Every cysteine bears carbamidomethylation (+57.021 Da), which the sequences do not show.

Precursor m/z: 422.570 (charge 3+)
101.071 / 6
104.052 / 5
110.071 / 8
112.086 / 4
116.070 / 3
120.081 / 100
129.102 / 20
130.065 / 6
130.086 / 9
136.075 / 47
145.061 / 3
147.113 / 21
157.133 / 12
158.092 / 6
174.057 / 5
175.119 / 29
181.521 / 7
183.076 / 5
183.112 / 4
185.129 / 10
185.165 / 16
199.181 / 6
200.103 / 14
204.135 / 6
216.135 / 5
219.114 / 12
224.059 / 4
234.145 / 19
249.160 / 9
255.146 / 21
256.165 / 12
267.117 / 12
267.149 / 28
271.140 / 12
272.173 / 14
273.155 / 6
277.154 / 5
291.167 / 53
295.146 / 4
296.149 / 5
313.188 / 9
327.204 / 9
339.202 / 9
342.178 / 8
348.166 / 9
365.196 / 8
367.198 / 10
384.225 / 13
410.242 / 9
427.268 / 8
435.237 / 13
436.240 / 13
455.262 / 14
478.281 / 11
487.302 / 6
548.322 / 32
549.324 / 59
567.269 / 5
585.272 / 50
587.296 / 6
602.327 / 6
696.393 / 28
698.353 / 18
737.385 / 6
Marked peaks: y1 = 147.113, y2 = 234.145, y3 = 291.167, y5 = 585.272, y6 = 698.353, b2 = 185.129, b3 = 313.188, b4 = 384.225, b5 = 455.262, y1-H2O = 129.102, y1-NH3 = 130.086, y2-H2O = 216.135, y3-H2O = 273.155, b4-NH3 = 367.198, a2 = 157.133, a5 = 427.268, AAL internal = 256.165, AQA internal = 271.140, AQAA internal = 342.178, immonium Q = 101.071, immonium M = 104.052, immonium Y = 136.075
Best hit: LAQAALLYMGSK (prob. 0.99)
Mods: none
Source protein: non-specific serine/threonine protein kinase (CDPK1, A0A125YH30)
Position in protein: 414-425
Taxon: Toxoplasma gondii
Observed mass: 1264.688 Da
Order taken from the database: L1-A2, Y8-M9

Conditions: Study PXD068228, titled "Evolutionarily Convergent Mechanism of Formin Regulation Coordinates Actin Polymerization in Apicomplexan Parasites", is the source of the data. Material from Toxoplasma gondii ME49 was analysed. Conditions of this sample: strain: ME49; extract: in-gel tryptic digest. Proteins were subjected to digestion with trypsin. Recorded on Orbitrap Eclipse.